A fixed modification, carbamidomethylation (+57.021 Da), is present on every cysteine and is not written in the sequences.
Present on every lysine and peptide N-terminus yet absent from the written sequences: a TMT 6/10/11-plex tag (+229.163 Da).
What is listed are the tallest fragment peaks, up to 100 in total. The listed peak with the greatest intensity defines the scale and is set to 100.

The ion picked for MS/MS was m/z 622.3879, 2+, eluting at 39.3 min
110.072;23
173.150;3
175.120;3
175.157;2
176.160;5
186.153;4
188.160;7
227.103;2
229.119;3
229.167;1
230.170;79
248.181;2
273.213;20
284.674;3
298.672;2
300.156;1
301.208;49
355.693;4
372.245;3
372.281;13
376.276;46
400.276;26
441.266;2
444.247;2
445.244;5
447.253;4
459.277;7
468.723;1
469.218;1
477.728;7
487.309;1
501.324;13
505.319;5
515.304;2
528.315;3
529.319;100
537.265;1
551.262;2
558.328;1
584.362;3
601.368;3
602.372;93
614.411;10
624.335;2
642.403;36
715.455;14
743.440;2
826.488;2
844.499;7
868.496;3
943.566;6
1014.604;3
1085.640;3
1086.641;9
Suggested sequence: AVELPEK [tentative]; else AVEIPEK [tentative]
These differ only by I and L, which have the same mass.
Measured neutral mass: 1242.761 Da
Labelled peaks, taking the likeliest candidate: 529.319 = b3, 602.372 = y3, 230.170 = intact tag, 301.208 = b1, 376.276 = y1, 642.403 = b4, 400.276 = b2, 273.213 = a1, 715.455 = y4, 372.281 = a2, 501.324 = a3, 614.411 = a4, 844.499 = y5, 943.566 = y6, 505.319 = y2, 584.362 = y3-H2O, 868.496 = b6, 229.119 = int(VE), 826.488 = y5-H2O, 227.103 = int(PE), 487.309 = y2-H2O

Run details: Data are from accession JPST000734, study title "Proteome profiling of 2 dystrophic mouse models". In terms of species, the sample is from Mus musculus. The proteins underwent trypsin digestion. Fragmentation: HCD; instrument: Q Exactive.